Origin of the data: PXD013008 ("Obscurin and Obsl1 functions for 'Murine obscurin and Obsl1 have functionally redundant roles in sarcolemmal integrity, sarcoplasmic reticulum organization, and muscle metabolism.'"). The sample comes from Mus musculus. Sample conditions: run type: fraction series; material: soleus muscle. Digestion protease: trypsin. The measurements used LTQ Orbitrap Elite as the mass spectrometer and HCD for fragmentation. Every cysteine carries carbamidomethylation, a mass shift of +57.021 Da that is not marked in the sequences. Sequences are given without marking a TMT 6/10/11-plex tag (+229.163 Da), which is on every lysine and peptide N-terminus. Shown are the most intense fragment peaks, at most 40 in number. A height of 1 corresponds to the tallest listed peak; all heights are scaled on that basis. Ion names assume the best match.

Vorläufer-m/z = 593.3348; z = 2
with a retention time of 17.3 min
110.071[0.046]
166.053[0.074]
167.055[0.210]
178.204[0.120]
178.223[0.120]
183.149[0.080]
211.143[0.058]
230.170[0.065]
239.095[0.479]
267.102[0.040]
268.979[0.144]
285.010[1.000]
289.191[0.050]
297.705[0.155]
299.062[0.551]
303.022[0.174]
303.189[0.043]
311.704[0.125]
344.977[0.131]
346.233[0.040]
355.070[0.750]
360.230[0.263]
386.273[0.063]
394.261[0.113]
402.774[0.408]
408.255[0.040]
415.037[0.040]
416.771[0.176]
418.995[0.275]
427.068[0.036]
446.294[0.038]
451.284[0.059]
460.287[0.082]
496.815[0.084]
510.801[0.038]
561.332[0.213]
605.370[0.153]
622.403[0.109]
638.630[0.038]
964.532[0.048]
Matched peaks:
y1: 166.053
y2: 267.102
b1: 386.273
b3: 622.403
b4++: 360.230
b5++: 416.771
b6++: 460.287
b3-NH3: 605.370
b5-NH3++: 408.255
b6-H2O++: 451.284
prec-CH4SO++: 561.332
imm H: 110.071
cleaved tag: 230.170
Possible peptides: {"RVHPISTM[Oxidation]": "99%"}
Modified residues: oxidation on M8; Elemental formula: C48[13C]4H89N14[15N]O14S; Calculated mass: 1184.6539 Da; Mass error: +1.0 ppm; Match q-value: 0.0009; From protein: L-lactate dehydrogenase A chain (Ldha, P06151); Position in protein: 269-276; Taxon: Mus musculus; Peptide ends: one end was not made by the enzyme